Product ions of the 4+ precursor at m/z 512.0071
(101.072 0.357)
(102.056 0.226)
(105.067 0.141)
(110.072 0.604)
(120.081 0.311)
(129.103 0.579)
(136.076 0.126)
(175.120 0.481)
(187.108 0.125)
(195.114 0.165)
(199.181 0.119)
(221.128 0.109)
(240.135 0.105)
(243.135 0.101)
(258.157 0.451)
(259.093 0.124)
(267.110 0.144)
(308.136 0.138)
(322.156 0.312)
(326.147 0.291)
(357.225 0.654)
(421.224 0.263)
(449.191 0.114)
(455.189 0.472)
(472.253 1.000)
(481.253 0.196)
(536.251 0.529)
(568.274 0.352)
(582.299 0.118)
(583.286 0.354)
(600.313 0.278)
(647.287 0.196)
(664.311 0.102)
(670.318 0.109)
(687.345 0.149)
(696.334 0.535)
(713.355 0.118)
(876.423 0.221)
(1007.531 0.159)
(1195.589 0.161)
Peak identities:
ion	m/z
y(1)	175.120
y(2)	322.156
y(3)	421.224
y(4)	536.251
y(5)	664.311
b(3)	326.147
b(4)	455.189
b(5)	568.274
b(6)	696.334
b(10)	1195.589
y(2)-64	258.157
y(3)-64	357.225
y(4)-64	472.253
y(5)-64	600.313
y(5)-17	647.287
y(6)-64	687.345
b(3)-18	308.136
imm. Q	101.072
imm. E	102.056
imm. H	110.072
Putative peptide: TSHEIQKIEEVSQDVM[Oxidation]R, probability 99%
Modifications: oxidation on M16 | Elemental formula: C84H141N25O32S | Matched intensity: 68% | Cleavages seen: 10 of 16 | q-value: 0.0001 | From protein: Pyruvate:ferredoxin (Flavodoxin) oxidoreductase (HMPREF9195_00206, A0AA87NRN2) | Protein positions: 177-193 | Neutral mass: 2043.999 Da | Order taken from the database: T1-H3, K7-E10, V11-S12

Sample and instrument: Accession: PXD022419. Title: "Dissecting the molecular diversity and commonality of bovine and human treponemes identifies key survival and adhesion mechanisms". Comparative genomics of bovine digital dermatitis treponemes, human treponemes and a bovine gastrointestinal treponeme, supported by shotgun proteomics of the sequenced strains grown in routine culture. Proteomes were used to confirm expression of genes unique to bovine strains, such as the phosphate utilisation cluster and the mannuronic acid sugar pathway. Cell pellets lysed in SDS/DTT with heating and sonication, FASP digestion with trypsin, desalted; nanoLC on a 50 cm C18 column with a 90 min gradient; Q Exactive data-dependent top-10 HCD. Sample conditions: organism: Treponema sp. T19; material: cell pellet. The protein sample was treated with trypsin for digestion. Measurements were performed with Q Exactive as the instrument.